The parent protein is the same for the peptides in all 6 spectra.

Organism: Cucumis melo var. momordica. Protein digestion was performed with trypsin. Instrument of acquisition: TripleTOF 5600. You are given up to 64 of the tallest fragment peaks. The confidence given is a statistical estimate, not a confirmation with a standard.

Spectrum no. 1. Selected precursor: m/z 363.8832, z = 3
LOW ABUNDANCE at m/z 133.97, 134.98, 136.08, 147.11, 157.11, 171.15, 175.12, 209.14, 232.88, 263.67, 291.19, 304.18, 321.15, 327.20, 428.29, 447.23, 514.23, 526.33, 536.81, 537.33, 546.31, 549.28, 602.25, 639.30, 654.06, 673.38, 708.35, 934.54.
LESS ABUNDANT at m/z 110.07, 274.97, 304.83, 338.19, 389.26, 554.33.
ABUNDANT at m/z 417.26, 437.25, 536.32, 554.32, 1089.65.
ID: RFLHVVYR, probability 0.99
Fragment ions:
110.07: immonium H
136.08: immonium Y
175.12: y1
304.18: b2
321.15: y2-NH3
327.20: b5++
338.19: y2
389.26: a3
417.26: b3
437.25: y3
526.33: a4
536.32: y4
554.32: b4
673.38: y5

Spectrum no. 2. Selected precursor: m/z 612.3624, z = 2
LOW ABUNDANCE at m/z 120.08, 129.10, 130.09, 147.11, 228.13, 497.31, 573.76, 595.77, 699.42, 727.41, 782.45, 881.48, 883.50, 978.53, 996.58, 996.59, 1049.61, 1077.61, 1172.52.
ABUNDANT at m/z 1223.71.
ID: GGIITREPGPVK, probability 0.99
Fragment ions:
129.10: y1-H2O
130.09: y1-NH3
147.11: y1
228.13: b3
497.31: y5
699.42: a7
727.41: b7
782.45: y7
881.48: b9
883.50: y8
978.53: b10
996.59: y9
1049.61: a11
1077.61: b11
1223.71: precursor

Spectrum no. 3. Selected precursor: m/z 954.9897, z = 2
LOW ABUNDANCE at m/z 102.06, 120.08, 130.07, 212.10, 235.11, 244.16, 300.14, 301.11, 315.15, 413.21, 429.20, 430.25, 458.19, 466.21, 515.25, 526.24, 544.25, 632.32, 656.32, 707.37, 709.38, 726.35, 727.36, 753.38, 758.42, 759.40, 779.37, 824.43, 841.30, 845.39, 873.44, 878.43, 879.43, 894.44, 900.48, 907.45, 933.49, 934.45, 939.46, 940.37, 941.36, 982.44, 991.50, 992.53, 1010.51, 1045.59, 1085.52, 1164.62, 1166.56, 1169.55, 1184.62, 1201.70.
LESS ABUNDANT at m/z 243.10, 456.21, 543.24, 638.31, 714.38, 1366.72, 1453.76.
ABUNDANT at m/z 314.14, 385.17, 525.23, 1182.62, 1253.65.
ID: [+42.0106]-AEAAASLAPNAELLDWPK, probability 0.99
Fragment ions:
243.10: b2
244.16: y2
314.14: b3
385.17: b4
430.25: y3
456.21: b5
515.25: a6
525.23: b6-H2O
543.24: b6
638.31: b7-H2O
656.32: b7
727.36: b8
824.43: b9
900.48: y7
991.50: b11-H2O
1164.62: y10-H2O
1182.62: y10
1253.65: y11
1366.72: y12
1453.76: y13

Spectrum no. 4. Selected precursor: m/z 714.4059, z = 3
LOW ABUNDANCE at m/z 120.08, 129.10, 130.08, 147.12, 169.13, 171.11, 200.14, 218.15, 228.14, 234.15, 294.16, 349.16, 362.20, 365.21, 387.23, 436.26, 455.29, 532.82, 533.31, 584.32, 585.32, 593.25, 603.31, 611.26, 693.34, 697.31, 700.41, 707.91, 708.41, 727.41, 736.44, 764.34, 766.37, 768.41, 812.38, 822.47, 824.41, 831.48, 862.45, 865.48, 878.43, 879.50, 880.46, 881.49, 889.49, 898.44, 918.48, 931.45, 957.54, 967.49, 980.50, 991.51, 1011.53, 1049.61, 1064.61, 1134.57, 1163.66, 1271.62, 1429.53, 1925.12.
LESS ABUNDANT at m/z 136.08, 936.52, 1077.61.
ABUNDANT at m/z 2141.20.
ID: GGIITREPGPVKGGSSVIAFAK, probability 0.99
Fragment ions:
120.08: immonium F
129.10: y1-H2O
200.14: a3
218.15: y2
365.21: y3
387.23: internal SSVI
436.26: y4
707.91: y15++
708.41: precursor-H2O+++
727.41: b7
822.47: y8
879.50: y9
881.49: b9
936.52: y10
957.54: y19++
1049.61: a11
1064.61: y11
1077.61: b11
1163.66: y12
2141.20: precursor

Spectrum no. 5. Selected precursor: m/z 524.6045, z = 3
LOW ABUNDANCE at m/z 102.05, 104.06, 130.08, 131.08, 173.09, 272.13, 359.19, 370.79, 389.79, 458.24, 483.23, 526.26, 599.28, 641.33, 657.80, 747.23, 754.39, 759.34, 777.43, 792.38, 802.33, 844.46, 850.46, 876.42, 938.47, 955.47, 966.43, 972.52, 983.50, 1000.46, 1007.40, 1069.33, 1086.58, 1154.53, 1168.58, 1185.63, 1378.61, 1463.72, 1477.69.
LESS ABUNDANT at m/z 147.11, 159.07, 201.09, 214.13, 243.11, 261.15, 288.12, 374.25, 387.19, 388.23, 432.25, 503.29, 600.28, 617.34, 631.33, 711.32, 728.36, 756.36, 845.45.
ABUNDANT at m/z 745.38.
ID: SAEVVNQVNQELGGK, probability 0.99
Fragment ions:
102.05: immonium E
131.08: y3++
147.11: y1
159.07: b2
201.09: internal AE
243.11: internal NQ
261.15: y3
288.12: b3
359.19: a4
374.25: y4
387.19: b4
503.29: y5
631.33: y6
711.32: b7-NH3
728.36: b7
745.38: y7
844.46: y8
955.47: y9-NH3
972.52: y9
1168.58: y11-NH3
1185.63: y11

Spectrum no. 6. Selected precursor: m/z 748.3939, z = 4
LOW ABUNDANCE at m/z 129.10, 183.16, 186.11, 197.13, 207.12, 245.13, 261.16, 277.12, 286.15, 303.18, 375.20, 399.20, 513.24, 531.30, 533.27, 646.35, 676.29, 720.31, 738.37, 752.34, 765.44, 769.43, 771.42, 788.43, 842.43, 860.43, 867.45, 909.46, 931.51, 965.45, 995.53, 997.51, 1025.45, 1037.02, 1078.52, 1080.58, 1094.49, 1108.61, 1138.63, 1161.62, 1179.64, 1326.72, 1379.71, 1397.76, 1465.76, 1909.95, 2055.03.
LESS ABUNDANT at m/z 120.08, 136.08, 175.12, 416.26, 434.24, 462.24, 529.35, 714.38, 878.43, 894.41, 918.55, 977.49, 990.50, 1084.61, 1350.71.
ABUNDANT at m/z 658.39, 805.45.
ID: EPGPVKGGSSVIAFAKDPDGYIFELIQR, probability 0.99
Fragment ions:
120.08: immonium F
136.08: immonium Y
175.12: y1
197.13: internal PV
261.16: internal IF
277.12: internal FE
286.15: y2-NH3
303.18: y2
416.26: y3
462.24: b5-H2O
529.35: y4
658.39: y5
788.43: y6-NH3
805.45: y6
878.43: b10-H2O
918.55: y7
977.49: b11-H2O
995.53: b11
1037.02: b21++
1108.61: b12
1138.63: y9
1161.62: b13-H2O
1179.64: b13
1326.72: b14
1350.71: y11
1379.71: b15-H2O
1397.76: b15
1465.76: y12
1909.95: b20
2055.03: b21-H2O

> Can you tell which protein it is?
Lactoylglutathione lyase (E5676_scaffold255G006420, A0A5D3CNL5).

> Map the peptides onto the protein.
AEAAASLAPNAELLDWPK (2-19), RFLHVVYR (24-31), GGIITREPGPVK (115-126), GGIITREPGPVKGGSSVIAFAK (115-136), EPGPVKGGSSVIAFAKDPDGYIFELIQR (121-148), SAEVVNQVNQELGGK (237-251).

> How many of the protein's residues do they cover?
26%, that is 75 of 293 residues.